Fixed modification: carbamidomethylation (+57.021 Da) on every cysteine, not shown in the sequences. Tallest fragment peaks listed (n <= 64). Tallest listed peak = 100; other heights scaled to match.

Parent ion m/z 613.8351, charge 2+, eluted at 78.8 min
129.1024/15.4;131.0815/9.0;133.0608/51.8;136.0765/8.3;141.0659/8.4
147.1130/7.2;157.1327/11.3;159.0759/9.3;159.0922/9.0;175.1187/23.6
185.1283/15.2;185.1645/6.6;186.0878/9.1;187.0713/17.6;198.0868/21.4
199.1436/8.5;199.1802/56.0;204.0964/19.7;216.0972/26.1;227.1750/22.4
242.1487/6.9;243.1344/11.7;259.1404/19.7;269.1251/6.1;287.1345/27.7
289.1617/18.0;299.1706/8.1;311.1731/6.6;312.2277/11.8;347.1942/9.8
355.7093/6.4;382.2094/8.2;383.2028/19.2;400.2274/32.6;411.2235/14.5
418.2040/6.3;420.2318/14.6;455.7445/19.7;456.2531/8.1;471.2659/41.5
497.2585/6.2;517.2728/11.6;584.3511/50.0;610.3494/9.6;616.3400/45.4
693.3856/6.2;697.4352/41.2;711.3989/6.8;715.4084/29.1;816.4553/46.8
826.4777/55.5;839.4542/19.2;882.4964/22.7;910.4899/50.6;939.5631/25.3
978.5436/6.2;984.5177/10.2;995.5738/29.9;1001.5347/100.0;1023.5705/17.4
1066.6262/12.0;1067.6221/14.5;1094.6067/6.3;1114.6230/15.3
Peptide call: RPGWLTQALAN
Chance of being right: 99%
Chemical formula: C55H87N17O15
Theoretical neutral mass: 1225.6568 Da
Error: -0.9 ppm
Intensity explained: 27%
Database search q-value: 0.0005
Taxon: Cupriavidus metallidurans
Peak annotations: 133.0608 = y1, 159.0922 = immonium W, 186.0878 = y2-H2O, 187.0713 = y2-NH3, 204.0964 = y2, 299.1706 = y3-H2O, 347.1942 = b6-H2O 2+, 411.2235 = b7-H2O 2+, 420.2318 = b7 2+, 455.7445 = b8 2+, 497.2585 = b4, 610.3494 = b5, 693.3856 = b6-H2O, 711.3989 = b6, 839.4542 = b7, 882.4964 = a8, 910.4899 = b8, 995.5738 = a9, 1023.5705 = b9, 1094.6067 = b10

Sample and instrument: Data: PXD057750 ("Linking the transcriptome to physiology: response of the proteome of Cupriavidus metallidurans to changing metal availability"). Sample species: Cupriavidus metallidurans CH34. Sample details: medium: Tris-buffered mineral salt medium with sodium gluconate. Proteins were digested with trypsin. Instrument: Orbitrap Exploris 480, HCD.